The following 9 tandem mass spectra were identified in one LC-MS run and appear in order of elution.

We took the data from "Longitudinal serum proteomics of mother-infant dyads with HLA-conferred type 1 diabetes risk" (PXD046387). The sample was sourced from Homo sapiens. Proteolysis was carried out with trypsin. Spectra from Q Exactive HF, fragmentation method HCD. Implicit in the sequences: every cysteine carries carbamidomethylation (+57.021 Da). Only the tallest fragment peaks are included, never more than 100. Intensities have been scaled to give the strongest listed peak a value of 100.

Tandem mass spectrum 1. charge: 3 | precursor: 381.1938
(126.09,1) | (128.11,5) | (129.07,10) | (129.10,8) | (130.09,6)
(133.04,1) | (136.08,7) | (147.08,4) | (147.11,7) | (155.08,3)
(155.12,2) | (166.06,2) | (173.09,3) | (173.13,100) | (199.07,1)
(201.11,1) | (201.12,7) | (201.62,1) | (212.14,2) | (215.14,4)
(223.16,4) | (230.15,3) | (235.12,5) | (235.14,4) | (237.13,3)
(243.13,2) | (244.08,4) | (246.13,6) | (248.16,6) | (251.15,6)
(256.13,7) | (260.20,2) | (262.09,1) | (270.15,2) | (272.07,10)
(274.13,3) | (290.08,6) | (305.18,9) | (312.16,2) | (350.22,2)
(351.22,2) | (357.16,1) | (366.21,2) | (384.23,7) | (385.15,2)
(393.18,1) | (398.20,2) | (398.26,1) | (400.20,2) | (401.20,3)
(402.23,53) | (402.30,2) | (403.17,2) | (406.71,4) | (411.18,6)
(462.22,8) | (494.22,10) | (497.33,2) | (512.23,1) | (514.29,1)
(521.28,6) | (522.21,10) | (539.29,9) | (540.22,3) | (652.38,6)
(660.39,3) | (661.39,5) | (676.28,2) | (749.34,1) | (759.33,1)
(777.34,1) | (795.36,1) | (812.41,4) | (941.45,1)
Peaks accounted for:
  147.11 y1
  248.16 y2
  305.18 y3
  402.23 y4
  201.62 y4 2+
  539.29 y5
  270.15 y5 2+
  652.38 y6
  812.41 y7
  406.71 y7 2+
  941.45 y8
  201.12 b2
  129.10 y1-H2O
  130.09 y1-NH3
  230.15 y2-H2O
  384.23 y4-H2O
  521.28 y5-H2O
  398.20 y7-NH3 2+
  462.22 y8-H2O 2+
  312.16 b3-H2O
  173.13 a2
  155.08 int. PG
  215.14 int. LE-CO
  223.16 int. LH-CO
  235.12 int. HP
  243.13 int. LE
  251.15 int. LH
  256.13 int. PGT
  262.09 int. EC-CO
  272.07 int. EC-H2O
  290.08 int. EC
  393.18 int. HPGT
  411.18 int. CLH
  540.22 int. ECLH
  133.04 Imm-C(cam)
Suggested sequence: SLECLHPGTK
Posterior probability: 99%
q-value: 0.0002
Species: Homo sapiens
Measured neutral mass: 1140.560 Da

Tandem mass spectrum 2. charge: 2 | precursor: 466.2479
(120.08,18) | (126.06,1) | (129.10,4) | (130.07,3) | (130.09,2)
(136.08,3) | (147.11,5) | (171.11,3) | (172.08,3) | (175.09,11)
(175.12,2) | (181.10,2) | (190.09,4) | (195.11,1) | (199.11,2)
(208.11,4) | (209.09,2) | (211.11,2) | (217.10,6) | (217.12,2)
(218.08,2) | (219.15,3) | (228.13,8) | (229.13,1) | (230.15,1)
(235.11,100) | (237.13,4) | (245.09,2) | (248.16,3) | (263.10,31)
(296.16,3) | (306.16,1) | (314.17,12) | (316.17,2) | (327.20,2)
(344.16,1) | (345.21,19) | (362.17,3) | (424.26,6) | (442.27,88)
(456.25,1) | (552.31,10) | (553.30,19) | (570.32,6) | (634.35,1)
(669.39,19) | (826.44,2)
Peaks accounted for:
  147.11 y1
  248.16 y2
  345.21 y3
  442.27 y4
  570.32 y5
  669.39 y6
  263.10 b2
  362.17 b3
  129.10 y1-H2O
  130.09 y1-NH3
  230.15 y2-H2O
  327.20 y3-H2O
  424.26 y4-H2O
  552.31 y5-H2O
  553.30 y5-NH3
  245.09 b2-H2O
  344.16 b3-H2O
  235.11 a2
  171.11 int. PT-CO
  181.10 int. PT-H2O
  195.11 int. PP
  199.11 int. PT
  228.13 int. VQ
  296.16 int. PPT
  120.08 Imm-F
Suggested sequence: DFVQPPTK
Posterior probability: 99%
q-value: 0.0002
Species: Homo sapiens
Measured neutral mass: 930.481 Da

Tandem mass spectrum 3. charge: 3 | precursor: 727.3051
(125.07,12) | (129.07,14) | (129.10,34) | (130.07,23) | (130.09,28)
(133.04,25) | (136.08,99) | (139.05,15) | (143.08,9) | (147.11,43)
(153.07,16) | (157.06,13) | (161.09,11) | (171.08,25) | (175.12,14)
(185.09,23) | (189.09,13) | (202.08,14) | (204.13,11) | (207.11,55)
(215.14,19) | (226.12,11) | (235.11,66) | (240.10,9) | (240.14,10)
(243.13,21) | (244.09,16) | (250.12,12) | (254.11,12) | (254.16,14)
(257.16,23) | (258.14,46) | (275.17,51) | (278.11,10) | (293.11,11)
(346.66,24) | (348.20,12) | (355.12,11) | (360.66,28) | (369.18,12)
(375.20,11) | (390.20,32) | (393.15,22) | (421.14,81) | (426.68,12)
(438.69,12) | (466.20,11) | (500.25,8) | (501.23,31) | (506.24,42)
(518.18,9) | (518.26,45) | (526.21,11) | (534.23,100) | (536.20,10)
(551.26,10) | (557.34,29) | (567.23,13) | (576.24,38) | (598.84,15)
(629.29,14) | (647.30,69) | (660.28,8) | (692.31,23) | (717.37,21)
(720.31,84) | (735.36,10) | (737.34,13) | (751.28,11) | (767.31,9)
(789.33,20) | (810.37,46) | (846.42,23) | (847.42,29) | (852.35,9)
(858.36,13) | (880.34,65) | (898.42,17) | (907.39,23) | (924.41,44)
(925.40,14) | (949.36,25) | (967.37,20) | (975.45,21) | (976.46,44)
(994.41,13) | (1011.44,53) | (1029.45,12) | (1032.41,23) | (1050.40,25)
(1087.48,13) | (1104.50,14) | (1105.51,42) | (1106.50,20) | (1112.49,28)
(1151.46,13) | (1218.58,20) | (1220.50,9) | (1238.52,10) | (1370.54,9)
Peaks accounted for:
  147.11 y1
  275.17 y2
  390.20 y3
  518.26 y4
  647.30 y5
  810.37 y6
  924.41 y7
  1011.44 y8
  1112.49 y9
  421.14 b4
  534.23 b5
  720.31 b6
  360.66 b6 2+
  880.34 b7
  967.37 b8
  1370.54 b12
  767.31 b13 2+
  129.10 y1-H2O
  130.09 y1-NH3
  257.16 y2-H2O
  258.14 y2-NH3
  500.25 y4-H2O
  501.23 y4-NH3
  629.29 y5-H2O
  907.39 y7-NH3
  994.41 y8-NH3
  949.36 b8-H2O
  1050.40 b9-H2O
  1151.46 b10-H2O
  576.24 b10-H2O 2+
  393.15 a4
  506.24 a5
  692.31 a6
  161.09 int. ST-CO
  171.08 int. ST-H2O
  189.09 int. ST
  202.08 int. SN
  244.09 int. QD
  250.12 int. NY-CO
  278.11 int. NY
  293.11 int. YE
  536.20 int. YEQD
  133.04 Imm-C(cam)
  136.08 Imm-Y
Suggested sequence: (-17.03)-QDGHLWCSTTSNYEQDQK
Posterior probability: 99%
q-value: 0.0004
Species: Homo sapiens
Measured neutral mass: 2178.893 Da
Likely interfering peptide: AYLEEECPATLR, charge 2, m/z 726.35; its peaks: y1 175.12, b2 235.11, y5 557.34, y6 717.37, y7 846.42, y8 975.45, y9 1104.50

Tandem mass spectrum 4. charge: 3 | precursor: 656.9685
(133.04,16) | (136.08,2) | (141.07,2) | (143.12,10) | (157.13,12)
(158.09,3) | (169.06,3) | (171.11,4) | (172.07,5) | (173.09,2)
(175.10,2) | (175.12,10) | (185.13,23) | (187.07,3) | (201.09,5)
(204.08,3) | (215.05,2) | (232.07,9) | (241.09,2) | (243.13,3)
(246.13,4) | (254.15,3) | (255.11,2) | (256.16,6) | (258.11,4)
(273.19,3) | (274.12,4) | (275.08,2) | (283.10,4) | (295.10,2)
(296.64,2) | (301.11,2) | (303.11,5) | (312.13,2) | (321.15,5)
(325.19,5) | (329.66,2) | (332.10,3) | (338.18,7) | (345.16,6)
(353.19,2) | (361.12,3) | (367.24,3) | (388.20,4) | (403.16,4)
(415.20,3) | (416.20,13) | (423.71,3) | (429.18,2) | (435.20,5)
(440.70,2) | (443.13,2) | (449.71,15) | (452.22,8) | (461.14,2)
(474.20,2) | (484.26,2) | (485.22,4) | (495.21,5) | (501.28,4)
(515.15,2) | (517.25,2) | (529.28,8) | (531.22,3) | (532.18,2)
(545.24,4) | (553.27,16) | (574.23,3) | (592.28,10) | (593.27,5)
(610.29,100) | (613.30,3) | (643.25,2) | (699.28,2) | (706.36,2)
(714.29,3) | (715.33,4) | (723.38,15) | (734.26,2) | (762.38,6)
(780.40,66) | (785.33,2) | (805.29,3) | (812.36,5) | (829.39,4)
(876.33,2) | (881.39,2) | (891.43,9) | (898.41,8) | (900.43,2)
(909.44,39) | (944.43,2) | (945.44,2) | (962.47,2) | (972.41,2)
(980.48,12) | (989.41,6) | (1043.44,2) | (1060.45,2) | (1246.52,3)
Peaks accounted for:
  175.12 y1
  338.18 y2
  452.22 y3
  553.27 y4
  610.29 y5
  723.38 y6
  780.40 y7
  909.44 y8
  980.48 y9
  185.13 b2
  256.16 b3
  416.20 b4
  529.28 b5
  829.39 b8
  989.41 b9
  1060.45 b10
  1246.52 b12
  158.09 y1-NH3
  321.15 y2-NH3
  435.20 y3-NH3
  592.28 y5-H2O
  593.27 y5-NH3
  296.64 y5-H2O 2+
  353.19 y6-H2O 2+
  762.38 y7-H2O
  891.43 y8-H2O
  962.47 y9-H2O
  812.36 b8-NH3
  157.13 a2
  501.28 a5
  143.12 int. GL-CO
  169.06 int. EG-H2O
  171.11 int. GL
  172.07 int. GN
  173.09 int. AE-CO
  187.07 int. EG
  201.09 int. AE
  204.08 int. AC-CO
  232.07 int. AC
  243.13 int. LE
  246.13 int. CL-CO
  258.11 int. AEG
  274.12 int. CL
  275.08 int. NC
  283.10 int. EGN-H2O
  301.11 int. EGN
  303.11 int. AAC
  332.10 int. GNC
  345.16 int. ACL
  361.12 int. CAE
  403.16 int. CLE
  461.14 int. EGNC
  474.20 int. ACLE
  133.04 Imm-C(cam)
  136.08 Imm-Y
Suggested sequence: LAACLEGNCAEGLGTNYR
Posterior probability: 99%
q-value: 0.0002
Species: Homo sapiens
Measured neutral mass: 1967.884 Da

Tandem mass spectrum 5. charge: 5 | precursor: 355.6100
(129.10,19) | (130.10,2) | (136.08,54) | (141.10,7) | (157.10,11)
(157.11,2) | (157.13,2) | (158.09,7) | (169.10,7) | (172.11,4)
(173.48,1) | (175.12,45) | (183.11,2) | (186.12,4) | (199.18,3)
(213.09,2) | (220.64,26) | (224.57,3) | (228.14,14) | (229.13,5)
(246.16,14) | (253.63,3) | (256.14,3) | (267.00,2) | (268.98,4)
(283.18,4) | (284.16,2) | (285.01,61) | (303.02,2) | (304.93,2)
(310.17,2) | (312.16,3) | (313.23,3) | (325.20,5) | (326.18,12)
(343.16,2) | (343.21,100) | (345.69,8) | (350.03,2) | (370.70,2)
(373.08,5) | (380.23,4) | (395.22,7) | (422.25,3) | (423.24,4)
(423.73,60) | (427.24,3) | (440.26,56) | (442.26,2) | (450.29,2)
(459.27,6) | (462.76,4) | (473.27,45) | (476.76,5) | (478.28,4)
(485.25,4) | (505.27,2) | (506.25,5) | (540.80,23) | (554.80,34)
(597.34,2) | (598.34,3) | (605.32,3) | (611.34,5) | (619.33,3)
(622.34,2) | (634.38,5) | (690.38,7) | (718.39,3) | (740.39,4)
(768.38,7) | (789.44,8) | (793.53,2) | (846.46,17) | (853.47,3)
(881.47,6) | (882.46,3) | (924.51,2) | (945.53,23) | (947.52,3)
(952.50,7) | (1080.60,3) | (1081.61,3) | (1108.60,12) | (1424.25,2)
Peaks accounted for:
  175.12 y1
  246.16 y2
  343.21 y3
  172.11 y3 2+
  440.26 y4
  220.64 y4 2+
  157.10 b2
  228.14 b3
  478.28 b5
  634.38 b6
  846.46 b8
  423.73 b8 2+
  945.53 b9
  473.27 b9 2+
  1108.60 b10
  554.80 b10 2+
  611.34 b11 2+
  157.11 y1-H2O
  158.09 y1-NH3
  229.13 y2-NH3
  325.20 y3-H2O
  326.18 y3-NH3
  422.25 y4-H2O
  423.24 y4-NH3
  129.10 a2
  450.29 a5
  1080.60 a10
  141.10 int. PA-CO
  169.10 int. PA
  213.09 int. PD
  312.16 int. PDV
  506.25 int. HRPD
  136.08 Imm-Y
  1081.61 a10 13C
Suggested sequence: GVALHRPDVYLLPPAR
Posterior probability: 99%
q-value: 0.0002
Measured neutral mass: 1773.014 Da

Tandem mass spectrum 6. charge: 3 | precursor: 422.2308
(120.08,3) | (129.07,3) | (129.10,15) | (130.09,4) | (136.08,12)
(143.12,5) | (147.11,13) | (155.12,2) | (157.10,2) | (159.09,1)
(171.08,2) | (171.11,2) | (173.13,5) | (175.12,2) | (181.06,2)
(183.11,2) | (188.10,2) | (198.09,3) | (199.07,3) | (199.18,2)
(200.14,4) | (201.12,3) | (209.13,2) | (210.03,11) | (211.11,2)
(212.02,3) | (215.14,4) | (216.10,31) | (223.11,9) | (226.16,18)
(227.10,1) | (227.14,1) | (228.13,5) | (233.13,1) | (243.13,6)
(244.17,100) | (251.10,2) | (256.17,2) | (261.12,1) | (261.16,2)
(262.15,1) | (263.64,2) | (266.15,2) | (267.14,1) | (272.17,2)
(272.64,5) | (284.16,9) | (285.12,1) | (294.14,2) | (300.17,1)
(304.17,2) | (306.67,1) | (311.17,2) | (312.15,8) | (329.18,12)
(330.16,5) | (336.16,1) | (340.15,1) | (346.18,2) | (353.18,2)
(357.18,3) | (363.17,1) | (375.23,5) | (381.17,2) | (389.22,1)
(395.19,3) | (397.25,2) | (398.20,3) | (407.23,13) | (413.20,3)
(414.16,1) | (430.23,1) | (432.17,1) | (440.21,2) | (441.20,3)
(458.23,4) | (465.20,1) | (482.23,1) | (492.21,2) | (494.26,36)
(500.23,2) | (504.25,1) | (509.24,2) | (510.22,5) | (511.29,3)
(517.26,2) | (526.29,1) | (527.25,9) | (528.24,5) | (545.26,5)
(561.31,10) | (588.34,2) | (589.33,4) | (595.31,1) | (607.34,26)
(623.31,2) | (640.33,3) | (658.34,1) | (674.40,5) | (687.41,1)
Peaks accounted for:
  147.11 y1
  244.17 y2
  407.23 y3
  494.26 y4
  607.34 y5
  304.17 y5 2+
  216.10 b2
  329.18 b3
  458.23 b4
  545.26 b5
  658.34 b6
  129.10 y1-H2O
  130.09 y1-NH3
  226.16 y2-H2O
  227.14 y2-NH3
  389.22 y3-H2O
  589.33 y5-H2O
  198.09 b2-H2O
  199.07 b2-NH3
  311.17 b3-H2O
  312.15 b3-NH3
  440.21 b4-H2O
  441.20 b4-NH3
  527.25 b5-H2O
  640.33 b6-H2O
  188.10 a2
  430.23 a4
  517.26 a5
  173.13 int. SI-CO
  183.11 int. SI-H2O
  200.14 int. NL-CO
  201.12 int. SI
  215.14 int. LE-CO
  223.11 int. SY-CO
  228.13 int. NL
  233.13 int. YP-CO
  243.13 int. LE
  251.10 int. SY
  261.12 int. YP
  330.16 int. LES
  357.18 int. NLE
  136.08 Imm-Y
Suggested sequence: TNLESILSYPK
Posterior probability: 99%
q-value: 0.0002
Species: Homo sapiens
Measured neutral mass: 1263.671 Da

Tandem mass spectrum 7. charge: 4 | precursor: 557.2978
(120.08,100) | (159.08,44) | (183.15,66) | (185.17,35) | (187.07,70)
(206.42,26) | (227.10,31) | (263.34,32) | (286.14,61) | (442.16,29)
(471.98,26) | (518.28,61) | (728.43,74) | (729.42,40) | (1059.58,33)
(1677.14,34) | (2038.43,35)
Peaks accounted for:
  518.28 y4
  728.43 y6
  1059.58 y9
  187.07 b2
  286.14 b3
  159.08 a2
  227.10 int. PE
  120.08 Imm-F
Suggested sequence: GEVLPLPEANFPSFPLPHHK
Posterior probability: 90%
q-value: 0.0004
Species: Homo sapiens
Measured neutral mass: 2225.162 Da

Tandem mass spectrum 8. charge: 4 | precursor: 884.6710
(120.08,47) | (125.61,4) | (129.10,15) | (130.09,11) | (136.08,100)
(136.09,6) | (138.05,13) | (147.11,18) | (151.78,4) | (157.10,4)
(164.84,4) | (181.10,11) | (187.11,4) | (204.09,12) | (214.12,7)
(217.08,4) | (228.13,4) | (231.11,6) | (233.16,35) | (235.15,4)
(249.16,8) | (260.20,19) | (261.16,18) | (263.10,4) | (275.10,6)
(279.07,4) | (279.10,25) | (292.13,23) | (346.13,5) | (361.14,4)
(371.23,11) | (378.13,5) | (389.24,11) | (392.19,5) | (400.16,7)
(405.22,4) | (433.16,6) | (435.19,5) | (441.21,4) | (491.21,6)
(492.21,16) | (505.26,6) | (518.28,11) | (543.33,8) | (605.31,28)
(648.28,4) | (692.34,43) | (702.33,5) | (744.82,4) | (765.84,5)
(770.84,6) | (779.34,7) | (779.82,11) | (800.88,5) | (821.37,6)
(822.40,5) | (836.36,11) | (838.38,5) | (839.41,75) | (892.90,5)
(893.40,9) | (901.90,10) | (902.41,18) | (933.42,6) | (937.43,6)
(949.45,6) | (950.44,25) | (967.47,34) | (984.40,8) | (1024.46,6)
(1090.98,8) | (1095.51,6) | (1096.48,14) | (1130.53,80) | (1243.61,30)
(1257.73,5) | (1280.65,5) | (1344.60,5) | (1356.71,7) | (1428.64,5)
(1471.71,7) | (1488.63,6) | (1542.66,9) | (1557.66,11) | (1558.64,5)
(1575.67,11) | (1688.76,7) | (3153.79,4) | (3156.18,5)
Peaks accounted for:
  147.11 y1
  260.20 y2
  389.24 y3
  518.28 y4
  605.31 y5
  692.34 y6
  839.41 y7
  967.47 y8
  1130.53 y9
  1243.61 y10
  1356.71 y11
  1471.71 y12
  261.16 b2
  491.21 b4
  933.42 b8
  1096.48 b9
  1344.60 b11
  1488.63 b13
  744.82 b13 2+
  1575.67 b14
  1688.76 b15
  901.90 b17 2+
  129.10 y1-H2O
  130.09 y1-NH3
  371.23 y3-H2O
  822.40 y7-NH3
  949.45 y8-H2O
  950.44 y8-NH3
  1557.66 b14-H2O
  779.34 b14-H2O 2+
  892.90 b17-H2O 2+
  233.16 a2
  157.10 int. GV
  214.12 int. GGV
  217.08 int. SE
  228.13 int. LGG
  263.10 int. FD
  279.10 int. YD
  292.13 int. YQ
  378.13 int. FDD
  405.22 int. LYQ
  433.16 int. SSEE
  435.19 int. GVYD
  505.26 int. YDLL
  120.08 Imm-F
  136.08 Imm-Y
  893.40 b17-H2O 2+ 13C
Suggested sequence: IFDDFGTHYFTSGSLGGVYDLLYQFSSEELK
Posterior probability: 99%
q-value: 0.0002
Species: Homo sapiens
Measured neutral mass: 3534.655 Da

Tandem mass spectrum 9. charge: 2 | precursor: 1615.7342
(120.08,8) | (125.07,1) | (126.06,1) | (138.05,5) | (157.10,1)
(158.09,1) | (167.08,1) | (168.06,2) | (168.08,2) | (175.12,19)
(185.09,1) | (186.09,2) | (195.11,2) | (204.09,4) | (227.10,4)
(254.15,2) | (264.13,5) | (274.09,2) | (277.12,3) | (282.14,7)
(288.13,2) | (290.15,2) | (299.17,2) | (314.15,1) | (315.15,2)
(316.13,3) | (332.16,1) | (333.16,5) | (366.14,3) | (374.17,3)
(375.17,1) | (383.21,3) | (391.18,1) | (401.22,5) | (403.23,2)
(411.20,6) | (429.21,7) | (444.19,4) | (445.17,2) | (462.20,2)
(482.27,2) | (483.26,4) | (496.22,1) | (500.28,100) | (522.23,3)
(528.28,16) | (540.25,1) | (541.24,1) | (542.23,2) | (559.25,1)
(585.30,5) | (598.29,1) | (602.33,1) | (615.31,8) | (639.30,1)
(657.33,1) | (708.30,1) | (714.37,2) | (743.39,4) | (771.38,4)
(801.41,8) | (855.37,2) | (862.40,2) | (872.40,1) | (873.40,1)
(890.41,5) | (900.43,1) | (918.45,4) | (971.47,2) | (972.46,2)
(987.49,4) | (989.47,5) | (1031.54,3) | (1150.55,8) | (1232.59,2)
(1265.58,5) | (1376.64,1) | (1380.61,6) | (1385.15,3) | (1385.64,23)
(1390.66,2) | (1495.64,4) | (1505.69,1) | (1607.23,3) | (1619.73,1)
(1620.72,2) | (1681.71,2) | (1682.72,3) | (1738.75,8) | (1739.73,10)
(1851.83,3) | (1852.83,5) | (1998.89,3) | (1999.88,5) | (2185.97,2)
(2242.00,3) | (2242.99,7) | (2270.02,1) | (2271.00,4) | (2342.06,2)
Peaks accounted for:
  175.12 y1
  290.15 y2
  403.23 y3
  500.28 y4
  615.31 y5
  714.37 y6
  801.41 y7
  987.49 y8
  1150.55 y9
  1265.58 y10
  1380.61 y11
  1495.64 y12
  1681.71 y13
  1738.75 y14
  1851.83 y15
  1998.89 y16
  2242.00 y18
  1385.15 y23 2+
  186.09 b2
  333.16 b3
  462.20 b4
  559.25 b5
  890.41 b8
  989.47 b9
  1232.59 b11
  482.27 y4-H2O
  483.26 y4-NH3
  598.29 y5-NH3
  1376.64 y23-NH3 2+
  168.08 b2-H2O
  315.15 b3-H2O
  316.13 b3-NH3
  444.19 b4-H2O
  445.17 b4-NH3
  541.24 b5-H2O
  542.23 b5-NH3
  872.40 b8-H2O
  971.47 b9-H2O
  972.46 b9-NH3
  158.09 a2
  1607.23 precursor-NH3 2+
  157.10 int. VG
  167.08 int. PS-H2O
  185.09 int. PS
  195.11 int. PP
  227.10 int. EP
  264.13 int. PPS-H2O
  277.12 int. FE
  282.14 int. PPS
  314.15 int. PSF-H2O
  332.16 int. PSF
  374.17 int. FEP
  391.18 int. GWF
  429.21 int. PPSF
  528.28 int. PPSFV
  585.30 int. PPSFVG
  120.08 Imm-F
  1682.72 y13 13C
  1852.83 y15 13C
  1999.88 y16 13C
Suggested sequence: QGFEPPSFVGWFLGWDDDYWSVDPLDR
Posterior probability: 99%
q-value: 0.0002
Species: Homo sapiens
Measured neutral mass: 3229.454 Da